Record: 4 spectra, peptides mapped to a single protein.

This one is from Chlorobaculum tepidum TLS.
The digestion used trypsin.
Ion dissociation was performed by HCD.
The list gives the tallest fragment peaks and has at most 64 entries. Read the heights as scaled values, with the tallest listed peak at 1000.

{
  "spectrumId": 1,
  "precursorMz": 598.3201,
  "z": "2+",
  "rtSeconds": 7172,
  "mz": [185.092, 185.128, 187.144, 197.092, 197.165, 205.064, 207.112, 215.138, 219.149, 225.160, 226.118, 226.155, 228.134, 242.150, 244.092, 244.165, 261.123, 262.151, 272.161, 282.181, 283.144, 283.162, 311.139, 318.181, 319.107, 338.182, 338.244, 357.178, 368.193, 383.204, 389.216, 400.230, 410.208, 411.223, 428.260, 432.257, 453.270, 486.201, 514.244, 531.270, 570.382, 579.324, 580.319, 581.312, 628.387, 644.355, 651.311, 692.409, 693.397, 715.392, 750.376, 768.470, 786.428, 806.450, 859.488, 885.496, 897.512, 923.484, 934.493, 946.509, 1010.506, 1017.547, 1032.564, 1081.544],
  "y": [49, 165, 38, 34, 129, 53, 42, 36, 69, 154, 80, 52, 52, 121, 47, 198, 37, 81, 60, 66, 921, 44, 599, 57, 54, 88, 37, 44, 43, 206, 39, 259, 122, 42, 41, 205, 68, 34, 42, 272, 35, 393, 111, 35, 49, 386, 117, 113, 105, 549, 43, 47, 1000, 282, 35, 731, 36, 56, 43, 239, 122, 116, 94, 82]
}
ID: YFVAAIMPQR
Estimated confidence: confident
Peak identities:
226.118  int(PQ)
283.144  a2
311.139  b2
318.181  int(FVA)
383.204  y3-NH3
389.216  int(FVAA)
400.230  y3
410.208  b3
514.244  y4-NH3
531.270  y4
644.355  y5
715.392  y6
786.428  y7
885.496  y8
1032.564  y9
Likely co-fragmented peptide: IAGM(ox)NLFGLSR/2 at m/z 597.82, with b2 185.128, b3 242.150, y2 262.151, y4 432.257, y5 579.324, y6 692.409, y7 806.450, y9 1010.506, y10 1081.544

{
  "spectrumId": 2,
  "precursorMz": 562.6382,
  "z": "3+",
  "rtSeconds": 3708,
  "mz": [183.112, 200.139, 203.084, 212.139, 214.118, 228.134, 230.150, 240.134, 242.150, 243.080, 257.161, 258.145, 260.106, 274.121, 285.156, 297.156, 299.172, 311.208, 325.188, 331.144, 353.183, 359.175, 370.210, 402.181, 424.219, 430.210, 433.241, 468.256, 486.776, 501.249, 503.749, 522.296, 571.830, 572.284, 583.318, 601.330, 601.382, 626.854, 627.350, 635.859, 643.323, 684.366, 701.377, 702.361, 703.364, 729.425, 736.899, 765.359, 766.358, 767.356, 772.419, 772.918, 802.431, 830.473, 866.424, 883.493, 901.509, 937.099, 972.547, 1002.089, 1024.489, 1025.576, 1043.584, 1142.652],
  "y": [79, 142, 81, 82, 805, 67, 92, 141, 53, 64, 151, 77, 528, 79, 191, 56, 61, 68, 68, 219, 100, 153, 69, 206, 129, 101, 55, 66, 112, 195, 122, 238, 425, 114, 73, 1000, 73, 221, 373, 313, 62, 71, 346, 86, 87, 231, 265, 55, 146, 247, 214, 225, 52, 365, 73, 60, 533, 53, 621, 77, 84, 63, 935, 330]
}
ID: AAAAMQVAAATKPAQSAK
Estimated confidence: confident
Peak identities:
200.139  y2-H2O
203.084  int(AM)
212.139  int(TK-H2O)
214.118  b3
228.134  int(QV)
230.150  int(TK)
242.150  int(VAA)
257.161  a4
260.106  int(MQ)
274.121  int(AAM)
285.156  b4
297.156  int(PAQ)
299.172  int(QVA)
331.144  int(AMQ)
359.175  int(MQV)
370.210  int(QVAA)
402.181  int(AAMQ)
430.210  int(AMQV)
433.241  y4
486.776  y10++
522.296  y11++
571.830  y12++
583.318  y6-H2O
601.330  y6
626.854  y13-H2O++
635.859  y13++
643.323  b7
701.377  y14++
729.425  y7
736.899  y15++
772.419  y16++
772.918  y16++ 13C
830.473  y8
883.493  y9-H2O
901.509  y9
972.547  y10
1025.576  y11-H2O
1043.584  y11
1142.652  y12

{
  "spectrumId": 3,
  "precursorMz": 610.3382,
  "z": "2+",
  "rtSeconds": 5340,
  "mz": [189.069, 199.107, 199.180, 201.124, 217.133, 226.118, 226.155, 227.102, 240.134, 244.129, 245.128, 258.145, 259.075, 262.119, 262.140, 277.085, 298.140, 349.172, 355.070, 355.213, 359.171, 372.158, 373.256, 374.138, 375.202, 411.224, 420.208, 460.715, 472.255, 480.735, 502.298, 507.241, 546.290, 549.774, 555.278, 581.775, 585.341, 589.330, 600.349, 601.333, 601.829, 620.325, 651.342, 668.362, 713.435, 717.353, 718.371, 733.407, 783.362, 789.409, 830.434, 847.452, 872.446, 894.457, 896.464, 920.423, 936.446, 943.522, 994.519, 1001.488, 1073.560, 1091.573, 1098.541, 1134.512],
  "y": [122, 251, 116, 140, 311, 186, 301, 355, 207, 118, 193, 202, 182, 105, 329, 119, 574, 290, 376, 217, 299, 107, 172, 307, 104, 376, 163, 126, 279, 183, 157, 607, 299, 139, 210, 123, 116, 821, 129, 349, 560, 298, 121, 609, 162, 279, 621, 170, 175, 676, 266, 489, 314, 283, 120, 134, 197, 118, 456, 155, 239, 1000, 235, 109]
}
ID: KPFNLISASDK
Estimated confidence: confident
Peak identities:
226.155  b2
244.129  y2-H2O
262.140  y2
349.172  y3
355.213  b3-H2O
359.171  int(PFN)
375.202  int(FNL)
420.208  y4
472.255  int(PFNL)
507.241  y5
546.290  y10++
585.341  int(PFNLI)
600.349  b5
601.333  precursor-H2O++
601.829  precursor-NH3++
620.325  y6
713.435  b6
733.407  y7
847.452  y8
994.519  y9
1073.560  b10
1091.573  y10
Likely co-fragmented peptide: KEPAELPEM(ox)AESEVVR/3 at m/z 610.63, with b2 258.145, y3 373.256, y4 502.298, b5 555.278, y5 589.330, b6 668.362, y6 718.371, y7 789.409, b8 894.457, y8 936.446

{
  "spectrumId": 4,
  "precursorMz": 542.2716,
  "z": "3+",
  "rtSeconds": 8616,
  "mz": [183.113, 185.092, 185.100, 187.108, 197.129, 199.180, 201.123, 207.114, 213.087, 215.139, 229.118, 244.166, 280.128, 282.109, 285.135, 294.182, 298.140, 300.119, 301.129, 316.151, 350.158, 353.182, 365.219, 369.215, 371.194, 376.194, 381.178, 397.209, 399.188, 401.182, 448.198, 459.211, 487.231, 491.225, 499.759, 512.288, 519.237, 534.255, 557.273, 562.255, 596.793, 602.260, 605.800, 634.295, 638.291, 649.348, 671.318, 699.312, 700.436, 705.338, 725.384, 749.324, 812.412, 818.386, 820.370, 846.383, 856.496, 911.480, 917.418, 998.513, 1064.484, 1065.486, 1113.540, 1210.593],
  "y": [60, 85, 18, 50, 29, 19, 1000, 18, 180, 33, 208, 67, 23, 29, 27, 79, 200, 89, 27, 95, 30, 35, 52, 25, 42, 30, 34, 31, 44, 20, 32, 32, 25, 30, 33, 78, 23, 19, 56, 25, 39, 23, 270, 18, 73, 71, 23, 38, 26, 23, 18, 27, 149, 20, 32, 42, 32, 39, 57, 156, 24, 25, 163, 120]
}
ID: DLSVPDSVYHFAFK
Estimated confidence: confident
Peak identities:
183.113  y3++
185.092  int(PD-CO)
187.108  int(SV)
197.129  int(VP)
201.123  a2
213.087  int(PD)
229.118  b2
282.109  int(PDS-H2O)
285.135  int(HF)
294.182  y2
298.140  b3-H2O
300.119  int(PDS)
301.129  int(YH)
316.151  b3
365.219  y3
397.209  b4-H2O
399.188  int(SVPD)
448.198  int(YHF)
487.231  int(SVYH)
499.759  y8++
512.288  y4
519.237  int(YHFA)
562.255  int(PDSVY)
596.793  y10-H2O++
605.800  y10++
649.348  y5
699.312  int(PDSVYH)
812.412  y6
911.480  y7
998.513  y8
1210.593  y10

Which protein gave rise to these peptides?
Membrane protein insertase YidC (yidC, Q8KGG2).

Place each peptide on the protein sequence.
KPFNLISASDK (111-121), YFVAAIMPQR (266-275), DLSVPDSVYHFAFK (469-482), AAAAMQVAAATKPAQSAK (567-584).

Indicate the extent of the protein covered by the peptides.
Coverage by residue: 53 of 590 (9%).